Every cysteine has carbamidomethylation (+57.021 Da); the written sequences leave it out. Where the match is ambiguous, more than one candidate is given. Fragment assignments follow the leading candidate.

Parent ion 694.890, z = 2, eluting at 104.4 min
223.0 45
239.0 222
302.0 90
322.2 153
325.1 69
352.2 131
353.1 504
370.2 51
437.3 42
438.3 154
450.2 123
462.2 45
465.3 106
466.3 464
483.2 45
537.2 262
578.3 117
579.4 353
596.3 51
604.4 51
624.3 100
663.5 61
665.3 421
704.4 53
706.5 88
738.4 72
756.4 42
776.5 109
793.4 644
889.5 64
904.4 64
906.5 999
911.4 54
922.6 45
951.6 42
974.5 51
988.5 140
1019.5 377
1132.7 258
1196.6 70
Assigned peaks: y2 +FR (322.2), y3 +Q (450.2), y4 +S (537.2), y5 +Q (665.3), y6 +Q (793.4), y7 +L (906.5), y8 +I (1019.5), y9 +L (1132.7), b3 +QQL (370.2), b4 +I (483.2), b5 +L (596.3), y7-17 (889.5), b2-18 (239.0), b3-18 (352.2), b3-17 (353.1), b4-18 (465.3), b4-17 (466.3), b5-18 (578.3), b5-17 (579.4), b6-18 (706.5), b8-17 (922.6), b10-18 (1196.6), a8 (911.4)
ID: QQLILQQSQFR 99%
Calculated mass: 1387.7572 Da; Bond coverage: 8 of 10; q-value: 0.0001; Species: Leishmania donovani; Measured neutral mass: 1387.765 Da; Residues the ladder does not order: F10-R11

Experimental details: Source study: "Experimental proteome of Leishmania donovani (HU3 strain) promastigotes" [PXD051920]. Sample origin: Leishmania donovani. The sample: strain: HU3; material: promastigote cells; time: mid-logarithmic growth phase; medium: RPMI with 10% fetal bovine serum and hemin. Protease for the digest: trypsin. Recorded on LTQ Orbitrap Velos. Fragment masses are of low resolution, good to about 0.5 m/z.